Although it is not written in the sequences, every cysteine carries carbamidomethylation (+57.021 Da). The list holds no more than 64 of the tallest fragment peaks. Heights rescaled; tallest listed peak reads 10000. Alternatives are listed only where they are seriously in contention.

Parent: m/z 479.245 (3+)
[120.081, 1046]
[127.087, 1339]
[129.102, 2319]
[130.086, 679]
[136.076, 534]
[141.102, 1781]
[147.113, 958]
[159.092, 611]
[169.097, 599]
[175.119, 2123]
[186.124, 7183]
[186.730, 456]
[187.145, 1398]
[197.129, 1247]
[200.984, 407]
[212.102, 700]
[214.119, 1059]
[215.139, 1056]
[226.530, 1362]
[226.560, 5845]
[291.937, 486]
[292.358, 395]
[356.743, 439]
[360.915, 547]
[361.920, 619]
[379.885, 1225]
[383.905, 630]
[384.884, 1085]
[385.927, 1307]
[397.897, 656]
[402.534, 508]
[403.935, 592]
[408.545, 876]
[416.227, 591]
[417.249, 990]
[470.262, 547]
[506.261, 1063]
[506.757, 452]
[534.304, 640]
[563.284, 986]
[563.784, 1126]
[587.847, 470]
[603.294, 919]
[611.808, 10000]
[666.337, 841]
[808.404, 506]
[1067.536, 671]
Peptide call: NVPNWHRDLER
Conf.: 99%
Competing matches: -
Modifications: none | Chemical formula: C62H94N22O18 | Calculated mass: 1434.7116 Da | Intensity explained: 46% | Backbone bonds with an ion: 5 of 10 | Observed mass: 1434.713 Da
Peak labels: W immonium = 159.092; y1 = 175.119; a2 = 186.124; int. VP = 197.129; int. PN = 212.102; b2 = 214.119; y3 = 417.249; y7++ = 506.261; y8++ = 563.284; y8++ 13C = 563.784; y9-NH3++ = 603.294; y9++ = 611.808; y6-NH3 = 808.404

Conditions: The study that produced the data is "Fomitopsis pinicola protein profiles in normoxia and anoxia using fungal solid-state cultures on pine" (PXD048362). Sample origin: Fomitopsis pinicola. The digest was prepared with trypsin. Spectra from Orbitrap Exploris 480.